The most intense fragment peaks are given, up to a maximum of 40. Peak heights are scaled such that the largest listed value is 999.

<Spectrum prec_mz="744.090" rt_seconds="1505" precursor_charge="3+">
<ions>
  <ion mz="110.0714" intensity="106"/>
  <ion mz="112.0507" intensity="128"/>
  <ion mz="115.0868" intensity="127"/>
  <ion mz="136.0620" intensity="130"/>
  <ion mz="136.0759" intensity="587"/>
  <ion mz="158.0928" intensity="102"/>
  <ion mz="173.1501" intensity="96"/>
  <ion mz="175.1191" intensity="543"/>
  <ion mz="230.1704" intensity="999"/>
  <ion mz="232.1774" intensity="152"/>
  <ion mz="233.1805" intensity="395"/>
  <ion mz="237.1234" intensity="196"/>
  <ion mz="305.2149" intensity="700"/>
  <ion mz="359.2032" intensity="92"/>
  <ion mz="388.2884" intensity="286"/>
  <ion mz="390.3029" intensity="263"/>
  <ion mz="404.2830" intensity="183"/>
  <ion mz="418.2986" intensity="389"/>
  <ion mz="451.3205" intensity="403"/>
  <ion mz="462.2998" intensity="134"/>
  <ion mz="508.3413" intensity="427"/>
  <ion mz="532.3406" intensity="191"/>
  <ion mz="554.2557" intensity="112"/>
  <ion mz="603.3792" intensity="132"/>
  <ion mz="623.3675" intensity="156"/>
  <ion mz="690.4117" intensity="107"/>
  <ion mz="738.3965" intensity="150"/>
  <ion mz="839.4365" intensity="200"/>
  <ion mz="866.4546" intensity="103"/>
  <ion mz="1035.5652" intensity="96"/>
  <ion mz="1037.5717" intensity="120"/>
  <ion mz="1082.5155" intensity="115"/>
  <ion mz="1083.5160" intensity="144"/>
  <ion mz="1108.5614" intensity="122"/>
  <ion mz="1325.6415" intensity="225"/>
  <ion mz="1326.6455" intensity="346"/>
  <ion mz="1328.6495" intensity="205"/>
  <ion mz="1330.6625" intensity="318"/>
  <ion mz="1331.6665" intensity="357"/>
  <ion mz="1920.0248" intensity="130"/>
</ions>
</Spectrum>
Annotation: y1 +K[+304.2071] (451.3205) | y2 +G (508.3413) | y3 +D (623.3675) | y4 +D (738.3965) | y5 +Q (866.4546) | y7 +NQ (1108.5614) | b1 +[+304.2071]-I (418.2986) | b2 +N (532.3406) | b3 +A (603.3792) | b4 +S (690.4117) | a1 (390.3029) | cleaved tag (305.2149)
Putative peptide: [+304.2071]-INASK[+304.2071]NQQDDGK[+304.2071] (99%)
PTMs: a TMTpro tag on the N-terminus, a TMTpro tag on K5 and a TMTpro tag on K12
Chemical formula: C76[13C]21H163N21[15N]6O31
Theoretical neutral mass: 2229.2535 Da
Share of listed intensity explained: 32%
Bonds covered: 10 of 11
From protein: Heterogeneous nuclear ribonucleoprotein D-like (HNRNPDL, O14979)
Protein positions: 138-149
Protein's organism: Homo sapiens
Observed mass: 2229.248 Da

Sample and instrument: The specimen is from Homo sapiens. Experimental condition: strain: LNCaP; material: nuclear lysate. The protease used was trypsin. Measured on Orbitrap Exploris 480 (HCD).